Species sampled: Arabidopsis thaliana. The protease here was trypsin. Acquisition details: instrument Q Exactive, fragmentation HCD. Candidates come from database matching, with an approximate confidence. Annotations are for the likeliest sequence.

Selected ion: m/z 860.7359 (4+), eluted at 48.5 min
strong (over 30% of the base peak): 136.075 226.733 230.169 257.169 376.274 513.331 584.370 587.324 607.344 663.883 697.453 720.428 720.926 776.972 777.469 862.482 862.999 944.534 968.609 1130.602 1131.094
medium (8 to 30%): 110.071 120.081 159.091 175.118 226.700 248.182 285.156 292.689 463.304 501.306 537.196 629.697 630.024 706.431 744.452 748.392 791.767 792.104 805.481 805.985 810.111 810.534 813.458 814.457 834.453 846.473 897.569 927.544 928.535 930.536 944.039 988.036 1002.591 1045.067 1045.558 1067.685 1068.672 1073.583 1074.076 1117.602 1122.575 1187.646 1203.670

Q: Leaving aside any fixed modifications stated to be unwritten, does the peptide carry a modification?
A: Reportable modification: yes; a TMT 6/10/11-plex tag on the N-terminus, a TMT 6/10/11-plex tag on K5 and a TMT 6/10/11-plex tag on K26.

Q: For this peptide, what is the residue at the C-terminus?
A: K, lysine.

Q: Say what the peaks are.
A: 110.07 = imm. H, 136.08 = imm. Y, 230.17 = whole tag, 257.17 = y2++, 285.16 = internal IGN, 292.69 = y3++, 376.27 = y1, 501.31 = b5++, 513.33 = y2, 584.37 = y3, 587.32 = b3, 607.34 = b7++, 630.02 = y16+++, 663.88 = b8++, 697.45 = y4, 720.43 = b9++, 720.93 = b9++ isotope, 776.97 = b10++, 805.48 = b11++, 805.99 = b11++ isotope, 810.53 = y5, 862.48 = b12++, 897.57 = y6, 944.04 = b13++, 968.61 = y7, 1045.07 = b15++, 1067.69 = y8, 1068.67 = y8 isotope, 1073.58 = b16++, 1074.08 = b16++ isotope, 1130.60 = b17++, 1131.09 = b17++ isotope

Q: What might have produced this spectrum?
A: (tmt)-ELDGK(tmt)PDLIIGNYSDGNLVASLLAHK(tmt)
How sure: confident
Not ruled out: n/a

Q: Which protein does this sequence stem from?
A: Sucrose synthase (C24_LOCUS22763, A0A5S9Y601), residues 403 to 428; it is shared, with other genes numbering 1.

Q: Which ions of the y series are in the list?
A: y1, y2, y3, y4, y5, y6, y7, y8 and y16.

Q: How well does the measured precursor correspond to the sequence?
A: Calculated m/z: 860.7406; error: -5.4 ppm.